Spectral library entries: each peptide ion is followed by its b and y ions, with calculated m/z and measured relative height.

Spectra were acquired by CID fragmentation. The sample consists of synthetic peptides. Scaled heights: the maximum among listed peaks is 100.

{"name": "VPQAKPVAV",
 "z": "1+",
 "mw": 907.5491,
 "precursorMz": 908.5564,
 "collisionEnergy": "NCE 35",
 "mz_array": [288.192,325.187,385.245,396.224,513.340,524.319,584.377,621.372,712.435,720.440,791.477,809.488],
 "intensity_array": [1,6,5,37,8,100,11,5,5,34,61,9],
 "ann": ["y3","b3","y4","b4","y5","b5","y6","b6","y7","b7","b8","y8"]}

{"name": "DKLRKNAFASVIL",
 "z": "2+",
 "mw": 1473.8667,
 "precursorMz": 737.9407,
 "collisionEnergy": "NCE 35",
 "mz_array": [244.129,245.186,344.254,357.213,378.230,413.748,431.286,487.283,502.324,513.314,522.801,559.838,566.317,615.851,616.380,641.409,649.392,672.393,680.427,720.429,755.452,826.489,834.472,962.567,973.558,1044.595,1118.668,1131.627,1230.695,1231.752,1343.779],
 "intensity_array": [1,1,1,1,1,1,1,1,1,2,5,1,7,43,22,2,4,100,10,3,1,3,1,1,4,5,1,1,2,1,1],
 "ann": ["b2","y2","y3","b3","b6++","b7++","y4","b8++","y5","b4","b9++","y10++","b10++","b11++","y11++","b5","y6","b12++","y12++","y7","b6","b7","y8","y9","b8","b9","y10","b10","b11","y11","b12"]}

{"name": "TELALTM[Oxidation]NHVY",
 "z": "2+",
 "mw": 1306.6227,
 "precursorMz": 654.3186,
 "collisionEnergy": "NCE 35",
 "mz_array": [231.098,281.150,340.147,344.182,390.671,415.219,418.208,447.213,514.247,528.303,532.251,539.273,563.782,603.795,629.350,679.287,776.386,780.334,890.429,893.419,964.456,1027.488,1077.540,1126.556],
 "intensity_array": [29,2,3,35,1,28,5,5,12,34,20,66,77,1,13,31,10,100,1,69,61,6,35,7],
 "ann": ["b2","y2","y5++","b3","y6++","b4","y3","y7++","b9++","b5","y4","y9++","b10++","y10++","b6","y5","b7","y6","b8","y7","y8","b9","y9","b10"]}

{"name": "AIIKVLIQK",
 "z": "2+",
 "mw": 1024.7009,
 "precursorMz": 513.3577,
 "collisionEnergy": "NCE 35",
 "mz_array": [147.113,185.128,213.657,251.173,263.192,275.171,298.213,319.734,364.755,376.276,388.255,421.297,426.307,440.305,477.839,501.340,525.376,600.408,638.460,728.503,751.544,841.587,879.603,954.671],
 "intensity_array": [2,16,1,1,1,7,7,1,7,1,15,100,4,1,6,26,12,66,22,58,27,48,19,1],
 "ann": ["y1","b2","b4++","y4++","b5++","y2","b3","b6++","y6++","b7++","y3","y7++","b4","b8++","y8++","y4","b5","y5","b6","y6","b7","y7","b8","y8"]}

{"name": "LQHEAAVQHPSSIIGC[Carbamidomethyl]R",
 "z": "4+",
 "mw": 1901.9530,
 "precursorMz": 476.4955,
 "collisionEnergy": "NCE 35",
 "mz_array": [168.078,175.119,190.108,196.589,242.150,253.131,254.629,290.148,309.673,325.666,335.150,338.842,353.189,371.193,375.201,379.209,385.529,392.171,400.204,429.214,439.230,442.231,445.232,504.604,505.255,507.759,508.251,508.924,513.761,523.611,554.611,556.286,577.790,579.289,618.339,627.325,643.318,650.326,662.843,698.362,699.860,705.371,749.394,756.402,762.883,784.913,792.403,877.453,889.456,895.442,1014.512,1026.515,1111.564,1198.596],
 "intensity_array": [1,1,1,2,1,16,1,1,1,1,4,1,1,1,9,1,1,59,2,2,1,1,5,2,28,5,3,2,1,2,2,1,4,2,1,5,36,2,4,1,100,1,1,4,1,1,1,1,1,1,1,1,1,1],
 "ann": ["y2++","y1","b3++","y3++","b2","y4++","b4++","b5++","y5++","b6++","y2","b9+++","y6++","b10+++","b7++","b3","y10+++","y3","b11+++","b12+++","b8++","y12+++","y8++","b14+++","y4","b9++","b4","y14+++","y9++","b15+++","y15+++","b10++","y10++","b5","y5","y11++","b12++","b6","y12++","y13++","b13++","y6","b7","b14++","y14++","b15++","y7","b8","y8","y16++","b9","y9","b10","b11"]}

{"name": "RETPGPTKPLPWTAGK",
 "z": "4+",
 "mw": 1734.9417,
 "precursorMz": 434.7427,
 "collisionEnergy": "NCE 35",
 "mz_array": [138.089,147.113,188.613,194.103,204.134,242.629,271.140,275.171,281.653,286.151,319.666,322.179,330.179,333.199,359.873,370.190,376.219,386.721,387.199,392.224,399.233,418.240,450.591,454.251,482.764,484.251,484.273,487.933,499.295,511.612,527.287,530.619,539.306,541.273,549.819,562.298,587.833,598.345,626.856,638.326,659.351,675.382,731.396,739.373,766.915,772.435,790.428,867.468,869.488],
 "intensity_array": [1,2,1,1,2,5,11,11,1,2,1,1,18,2,4,3,26,24,24,8,31,9,12,12,8,3,3,8,4,3,3,100,63,19,5,9,6,33,6,1,24,1,1,2,1,12,1,1,1],
 "ann": ["y3++","y1","y4++","b3++","y2","b4++","b5++","y3","y5++","b2","b6++","b9+++","y6++","y9+++","b10+++","b7++","y4","y7++","b3","b11+++","y11+++","y12+++","y13+++","b12+++","b9++","b4","y14+++","b13+++","y9++","b14+++","y15+++","b15+++","b10++","b5","y10++","y5","b11++","y11++","y12++","b6","y6","y13++","b13++","b7","b14++","y7","y15++","b8","y8"]}

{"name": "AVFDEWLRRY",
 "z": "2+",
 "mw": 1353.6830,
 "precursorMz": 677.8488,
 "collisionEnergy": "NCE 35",
 "mz_array": [318.181,338.182,397.227,433.208,461.748,494.283,509.261,519.262,562.251,587.312,592.796,607.367,642.330,748.330,793.447,861.414,922.489,1017.515,1037.516,1173.616,1184.585],
 "intensity_array": [1,6,20,2,100,1,1,6,3,19,7,1,2,2,4,1,1,7,1,1,2],
 "ann": ["b3","y2","y5++","b4","y6++","y3","b8++","y7++","b5","b9++","y8++","y4","y9++","b6","y5","b7","y6","b8","y7","b9","y8"]}

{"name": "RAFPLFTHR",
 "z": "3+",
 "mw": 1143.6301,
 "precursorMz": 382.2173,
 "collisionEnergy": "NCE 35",
 "mz_array": [156.593,175.119,188.111,207.116,228.146,236.637,280.651,293.179,312.178,337.193,366.713,375.214,385.719,413.226,417.237,459.253,472.267,485.767,494.772,560.294,585.351,673.378,732.419,770.431,833.467],
 "intensity_array": [5,11,1,13,2,55,46,9,24,1,10,98,1,83,4,2,28,8,6,100,75,5,8,1,1],
 "ann": ["y2++","y1","b3++","y3++","b2","b4++","y4++","b5++","y2","y5++","b6++","b3","y6++","y3","b7++","y7++","b4","b8++","y8++","y4","b5","y5","b6","y6","b7"]}

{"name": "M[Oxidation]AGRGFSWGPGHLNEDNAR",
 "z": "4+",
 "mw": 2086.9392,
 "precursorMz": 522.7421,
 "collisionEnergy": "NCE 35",
 "mz_array": [175.119,219.080,238.117,245.116,246.156,276.101,302.638,318.650,359.659,360.199,362.166,374.848,393.855,416.201,419.858,432.202,455.205,455.881,475.226,483.716,484.731,484.892,489.224,495.567,513.242,532.243,533.915,552.922,560.753,561.768,576.923,590.279,604.269,614.937,623.963,629.283,636.292,647.642,683.318,685.825,718.311,723.324,726.834,742.846,800.369,807.368,828.879,831.396,864.881,906.930,909.404,921.902,966.425,968.454,970.959,1179.550],
 "intensity_array": [2,4,1,2,2,6,2,3,2,4,6,10,12,22,4,5,11,21,17,9,21,21,10,28,94,1,1,4,3,65,7,100,6,8,59,40,11,33,32,7,14,11,18,2,2,1,1,5,1,2,2,1,1,1,1,1],
 "ann": ["y1","b2","y4++","b5++","y2","b3","y5++","b6++","y6++","y3","b7++","y10+++","y11+++","y7++","b12+++","b4","b8++","y12+++","y4","b9++","y8++","y13+++","b5","b14+++","y9++","b10++","y14+++","y15+++","b11++","y10++","b16+++","y11++","y5","b17+++","y17+++","b12++","b6","y18+++","y12++","b13++","y6","b7","y13++","b14++","y14++","b15++","y15++","y7","b16++","y16++","b8","b17++","b9","y8","y18++","y11"]}

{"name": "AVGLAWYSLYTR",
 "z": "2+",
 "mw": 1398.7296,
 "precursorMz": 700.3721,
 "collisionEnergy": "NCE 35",
 "mz_array": [228.134,276.167,341.218,412.255,439.230,494.748,530.267,552.314,586.809,598.335,615.319,639.346,664.854,761.398,802.409,848.430,961.514,988.489,1059.526,1124.578,1172.610,1225.625,1229.631],
 "intensity_array": [7,9,11,22,25,2,2,15,3,38,17,53,5,30,75,8,13,100,79,8,3,4,15],
 "ann": ["b3","y2","b4","b5","y3","y7++","y8++","y4","y9++","b6","y10++","y5","y11++","b7","y6","b8","b9","y7","y8","b10","y9","b11","y10"]}

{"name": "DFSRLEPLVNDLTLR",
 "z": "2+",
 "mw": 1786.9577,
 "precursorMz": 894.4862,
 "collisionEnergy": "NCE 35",
 "mz_array": [263.103,288.203,350.135,389.251,423.211,472.282,502.335,506.236,520.809,529.287,585.330,586.309,617.362,619.320,643.822,700.364,731.405,748.362,750.888,763.438,807.430,830.473,836.973,943.557,958.499,1040.610,1057.568,1169.652,1171.611,1282.737,1286.638,1399.722,1438.838,1500.769,1525.870,1613.853],
 "intensity_array": [1,1,1,1,1,1,22,3,1,1,1,1,1,2,1,1,5,17,1,3,1,2,100,1,2,35,4,6,7,7,27,2,1,1,1,2],
 "ann": ["b2","y2","b3","y3","b7++","y8++","y4","b4","y9++","b9++","y10++","b10++","y5","b5","b11++","b12++","y6","b6","b13++","y13++","b14++","y7","y14++","y8","b8","y9","b9","y10","b10","y11","b11","b12","y12","b13","y13","b14"]}

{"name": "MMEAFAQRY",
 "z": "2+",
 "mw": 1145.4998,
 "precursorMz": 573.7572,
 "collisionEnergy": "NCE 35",
 "mz_array": [182.081,263.088,269.143,338.182,342.677,378.195,392.131,442.717,463.168,466.241,483.220,508.237,537.278,610.236,681.273,684.346,755.383,809.332,884.426,965.433,1015.467],
 "intensity_array": [4,37,1,27,2,1,38,7,34,42,100,11,86,30,21,81,57,13,88,12,10],
 "ann": ["y1","b2","y4++","y2","y5++","y6++","b3","y7++","b4","y3","b8++","y8++","y4","b5","b6","y5","y6","b7","y7","b8","y8"]}

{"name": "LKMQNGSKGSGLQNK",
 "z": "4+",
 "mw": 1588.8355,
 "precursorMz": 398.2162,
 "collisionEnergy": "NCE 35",
 "mz_array": [131.081,147.113,187.117,195.111,242.186,251.146,251.653,261.156,280.164,296.497,306.838,308.168,315.504,323.680,325.845,336.679,344.515,352.190,363.522,363.860,373.227,380.195,389.214,401.217,416.238,450.226,459.754,472.753,481.917,488.265,501.285,502.298,516.269,544.779,545.286,559.320,601.322,609.315,615.328,646.352,665.351,672.350,674.836,703.373,759.382,831.468,887.477,944.498,975.522],
 "intensity_array": [1,3,1,4,11,6,6,10,3,1,1,5,1,1,1,4,2,11,4,7,9,27,97,1,6,100,24,2,18,68,5,7,3,96,96,6,14,4,3,1,5,1,7,3,1,1,1,1,1],
 "ann": ["y2++","y1","b3++","y3++","b2","b4++","y4++","y2","y5++","b8+++","y9+++","b5++","b9+++","y6++","y10+++","b6++","b10+++","y7++","b11+++","y11+++","b3","b7++","y3","b12+++","y8++","y13+++","y9++","b9++","b14+++","y10++","b4","y4","b10++","b11++","y11++","y5","b12++","y12++","b5","y6","b13++","b6","y13++","y7","b7","y8","b8","b9","y10"]}

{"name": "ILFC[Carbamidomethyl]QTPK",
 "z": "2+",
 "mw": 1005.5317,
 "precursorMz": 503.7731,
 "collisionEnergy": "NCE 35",
 "mz_array": [147.113,227.175,237.140,244.166,317.155,345.213,374.244,390.689,447.231,473.272,534.274,633.302,662.333,763.381,780.371,860.433,893.455],
 "intensity_array": [1,22,1,5,1,4,3,34,8,5,1,16,2,4,100,1,6],
 "ann": ["y1","b2","y4++","y2","y5++","y3","b3","y6++","y7++","y4","b4","y5","b5","b6","y6","b7","y7"]}